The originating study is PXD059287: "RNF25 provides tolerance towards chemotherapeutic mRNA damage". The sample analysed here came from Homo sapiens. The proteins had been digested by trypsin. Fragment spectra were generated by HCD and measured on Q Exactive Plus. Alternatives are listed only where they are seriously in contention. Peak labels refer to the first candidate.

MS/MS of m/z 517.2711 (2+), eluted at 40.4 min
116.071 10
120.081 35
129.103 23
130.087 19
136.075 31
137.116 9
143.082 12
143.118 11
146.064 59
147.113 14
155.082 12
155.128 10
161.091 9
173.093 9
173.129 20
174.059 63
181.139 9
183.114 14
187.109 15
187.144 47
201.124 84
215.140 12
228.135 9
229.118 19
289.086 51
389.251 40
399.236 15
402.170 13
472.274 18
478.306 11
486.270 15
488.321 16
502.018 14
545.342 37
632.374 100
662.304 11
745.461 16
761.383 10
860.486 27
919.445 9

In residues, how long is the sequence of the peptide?
Its length is 8 residues.

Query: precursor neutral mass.
The neutral mass is 1032.528 Da, from (m/z − 1.00728) × 2.

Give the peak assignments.
147.113 -> y1 +K, 389.251 -> y2 +K[+114.0429], 488.321 -> y3 +V, 545.342 -> y4 +G, 632.374 -> y5 +S, 745.461 -> y6 +L, 860.486 -> y7 +D, 174.059 -> b1 +[+42.0106]-M, 289.086 -> b2 +D, 402.170 -> b3 +L, 129.103 -> y1-18, 130.087 -> y1-17, 146.064 -> a1, 173.129 -> int LS-28, 183.114 -> int LS-18, 201.124 -> int LS, 229.118 -> int DL, 399.236 -> int GVK[+114.0429], 486.270 -> int SGVK[+114.0429]

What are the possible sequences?
[+42.0106]-MDLSGVK[+114.0429]K, 99%

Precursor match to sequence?
The deviation from the calculated m/z of 517.2710 is +0.3 ppm.